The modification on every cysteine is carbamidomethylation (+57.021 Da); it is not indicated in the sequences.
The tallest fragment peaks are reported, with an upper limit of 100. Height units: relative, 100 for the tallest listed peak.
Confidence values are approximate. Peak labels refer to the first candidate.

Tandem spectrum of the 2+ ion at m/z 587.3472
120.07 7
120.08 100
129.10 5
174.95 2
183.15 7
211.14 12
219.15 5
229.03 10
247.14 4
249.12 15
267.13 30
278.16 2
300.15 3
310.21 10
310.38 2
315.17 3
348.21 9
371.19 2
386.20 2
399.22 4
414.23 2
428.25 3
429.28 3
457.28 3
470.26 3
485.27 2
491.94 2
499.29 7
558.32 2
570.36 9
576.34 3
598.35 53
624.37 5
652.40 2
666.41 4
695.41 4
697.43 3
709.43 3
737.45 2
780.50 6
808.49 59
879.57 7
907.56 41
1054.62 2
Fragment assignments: 120.07 = y1 +T, 267.13 = y2 +F, 576.34 = y5 +PLV, 315.17 = b3 +KAD, 428.25 = b4 +I, 499.29 = b5 +A, 598.35 = b6 +V, 695.41 = b7 +P, 348.21 = b7^2, 808.49 = b8 +L, 907.56 = b9 +V, 1054.62 = b10 +F, 249.12 = y2-18, 558.32 = y5-18, 570.36 = a6, 183.15 = int PL-28, 211.14 = int PL, 219.15 = int VF-28, 247.14 = int VF, 300.15 = int ADI, 310.21 = int VPL, 371.19 = int ADIA, 399.22 = int DIAV, 457.28 = int PLVF, 120.08 = immonium F
Candidate: KADIAVPLVFT
Estimated probability: 0.99
Mods: none | Formula: C56H92N12O15 | Mass error: -0.6 ppm | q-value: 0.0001 | Taxon: Homo sapiens | Precursor neutral mass: 1172.680 Da

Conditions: Taxonomy: Homo sapiens. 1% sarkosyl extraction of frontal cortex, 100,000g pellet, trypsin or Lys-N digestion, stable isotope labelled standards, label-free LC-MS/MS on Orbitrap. Experimental condition: material: frontal cortex; clinical group: Alzheimer's disease. Proteins were proteolysed with Lys-N. Fragmentation was carried out by HCD, with Orbitrap Eclipse as the instrument.